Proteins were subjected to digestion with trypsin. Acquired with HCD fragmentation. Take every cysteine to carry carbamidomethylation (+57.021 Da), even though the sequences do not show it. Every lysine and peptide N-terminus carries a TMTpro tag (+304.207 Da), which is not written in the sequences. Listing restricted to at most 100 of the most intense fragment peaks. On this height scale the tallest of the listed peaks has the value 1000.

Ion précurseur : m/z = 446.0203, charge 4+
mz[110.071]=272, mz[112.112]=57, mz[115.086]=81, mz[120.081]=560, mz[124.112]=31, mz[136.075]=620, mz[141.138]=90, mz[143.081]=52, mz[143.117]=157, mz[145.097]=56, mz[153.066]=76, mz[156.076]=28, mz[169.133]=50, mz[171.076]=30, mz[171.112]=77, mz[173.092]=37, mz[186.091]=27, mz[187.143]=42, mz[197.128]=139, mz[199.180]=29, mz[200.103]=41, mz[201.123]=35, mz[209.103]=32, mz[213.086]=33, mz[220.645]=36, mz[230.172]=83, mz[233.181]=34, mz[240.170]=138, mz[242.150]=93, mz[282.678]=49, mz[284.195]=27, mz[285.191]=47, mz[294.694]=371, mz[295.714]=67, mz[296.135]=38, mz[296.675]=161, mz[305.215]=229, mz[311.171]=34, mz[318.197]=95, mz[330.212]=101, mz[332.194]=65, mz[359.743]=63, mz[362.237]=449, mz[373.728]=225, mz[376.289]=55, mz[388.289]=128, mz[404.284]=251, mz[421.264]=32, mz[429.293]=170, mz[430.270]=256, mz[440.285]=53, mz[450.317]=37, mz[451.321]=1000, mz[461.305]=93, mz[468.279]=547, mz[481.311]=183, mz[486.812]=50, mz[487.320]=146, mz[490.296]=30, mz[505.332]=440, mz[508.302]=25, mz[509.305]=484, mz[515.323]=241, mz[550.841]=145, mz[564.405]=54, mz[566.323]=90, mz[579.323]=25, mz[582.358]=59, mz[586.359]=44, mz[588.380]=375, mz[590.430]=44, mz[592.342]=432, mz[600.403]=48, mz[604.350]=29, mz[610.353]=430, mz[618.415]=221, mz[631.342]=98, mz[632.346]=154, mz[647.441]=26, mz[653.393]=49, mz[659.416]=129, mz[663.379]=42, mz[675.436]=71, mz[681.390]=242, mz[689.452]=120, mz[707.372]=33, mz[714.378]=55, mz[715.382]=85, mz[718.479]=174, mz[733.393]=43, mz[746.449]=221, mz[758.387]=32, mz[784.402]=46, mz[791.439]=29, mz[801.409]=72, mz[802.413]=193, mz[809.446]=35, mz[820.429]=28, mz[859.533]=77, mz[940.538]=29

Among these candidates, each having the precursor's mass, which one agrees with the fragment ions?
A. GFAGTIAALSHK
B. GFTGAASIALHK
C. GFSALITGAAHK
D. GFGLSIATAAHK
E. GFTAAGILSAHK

E, peptide GFTAAGILSAHK.

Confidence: 0.99
Peak annotations:
m/z 110.071: immonium H
m/z 115.086: AA-28 internal
m/z 120.081: immonium F
m/z 143.081: AA internal
m/z 143.117: GI-28 internal
m/z 145.097: TA-28 internal
m/z 171.112: GI internal
m/z 173.092: TA internal
m/z 200.103: AAG internal
m/z 201.123: LS internal
m/z 209.103: AH internal
m/z 242.150: AGI internal
m/z 284.195: GIL internal
m/z 294.694: y2^2+
m/z 296.135: SAH internal
m/z 305.215: tag ion
m/z 330.212: y3^2+
m/z 362.237: b1
m/z 373.728: y4^2+
m/z 421.264: y5-18^2+
m/z 430.270: y5^2+
m/z 451.321: y1
m/z 481.311: a2
m/z 486.812: y6^2+
m/z 509.305: b2
m/z 515.323: y7^2+
m/z 550.841: y8^2+
m/z 582.358: a3
m/z 586.359: y9^2+
m/z 588.380: y2
m/z 592.342: b3-18
m/z 610.353: b3
m/z 653.393: a4
m/z 659.416: y3
m/z 663.379: b4-18
m/z 681.390: b4
m/z 746.449: y4
m/z 791.439: b6-18
m/z 809.446: b6
m/z 859.533: y5